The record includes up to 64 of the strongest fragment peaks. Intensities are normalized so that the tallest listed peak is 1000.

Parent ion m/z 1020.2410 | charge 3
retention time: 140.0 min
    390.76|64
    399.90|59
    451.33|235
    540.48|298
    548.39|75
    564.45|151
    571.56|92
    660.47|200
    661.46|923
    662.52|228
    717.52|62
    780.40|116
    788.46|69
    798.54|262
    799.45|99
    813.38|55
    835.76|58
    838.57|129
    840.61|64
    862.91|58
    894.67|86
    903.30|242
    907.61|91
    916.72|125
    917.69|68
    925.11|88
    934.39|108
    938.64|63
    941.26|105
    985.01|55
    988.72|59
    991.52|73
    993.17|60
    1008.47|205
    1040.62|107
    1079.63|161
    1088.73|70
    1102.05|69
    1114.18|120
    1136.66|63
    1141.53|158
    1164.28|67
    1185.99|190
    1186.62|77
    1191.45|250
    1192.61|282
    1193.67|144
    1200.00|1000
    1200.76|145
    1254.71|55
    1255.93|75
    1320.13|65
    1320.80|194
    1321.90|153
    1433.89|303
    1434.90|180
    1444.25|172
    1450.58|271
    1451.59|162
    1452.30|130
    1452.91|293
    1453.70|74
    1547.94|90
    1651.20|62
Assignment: (tmtpro)-NLQQQYLQINQEITELHPLK(tmtpro) (confidence 99%)
Modifications: a TMTpro tag on the N-terminus and a TMTpro tag on K20
Molecular formula: C125[13C]14H226N32[15N]4O40
Protein: Golgin subfamily B member 1 (GOLGB1, Q14789)
Protein positions: 2899-2918
Measured neutral mass: 3057.701 Da
Order not fixed by the main ion series: N1-Q3, Q5-Y6, Q8-I9, E15-L16
Marked peaks: 1200.00 is b17^2 or y17^2, 661.46 is y3, 1433.89 is b9, 540.48 is b6^2, 1192.61 is b7, 798.54 is y4, 903.30 is b12^2, 451.33 is y1, 662.52 is y3+i, 660.47 is b3, 1320.80 is b8 or y19^2, 1434.90 is b9+i, 1079.63 is b6, 564.45 is y2, 1193.67 is b7+i, 838.57 is b11^2, 934.39 is y13^2, 1040.62 is y6, 799.45 is y4+i, 571.56 is y7^2, 1547.94 is b10, 925.11 is y13-18^2, 788.46 is b4, 717.52 is b9^2, 399.90 is y4^2, 1254.71 is y8, 813.38 is y11^2

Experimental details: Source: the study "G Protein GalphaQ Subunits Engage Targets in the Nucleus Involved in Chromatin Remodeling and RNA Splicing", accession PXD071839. Species: Homo sapiens. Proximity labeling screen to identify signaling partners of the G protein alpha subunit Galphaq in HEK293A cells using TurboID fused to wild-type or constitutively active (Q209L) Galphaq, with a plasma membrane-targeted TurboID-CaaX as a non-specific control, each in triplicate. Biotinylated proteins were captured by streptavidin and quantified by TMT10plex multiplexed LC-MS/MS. Sample conditions: strain: HEK293A; material: cells; extract: streptavidin pulldown of biotinylated proteins; multiplexed conditions: Galphaq(Q209L)-TurboID, Galphaq(wild type)-TurboID, TurboID-CaaX control. Digestion was done with trypsin. Acquisition details: instrument Orbitrap Fusion, fragmentation CID. Expect fragment mass errors of up to 0.5 m/z.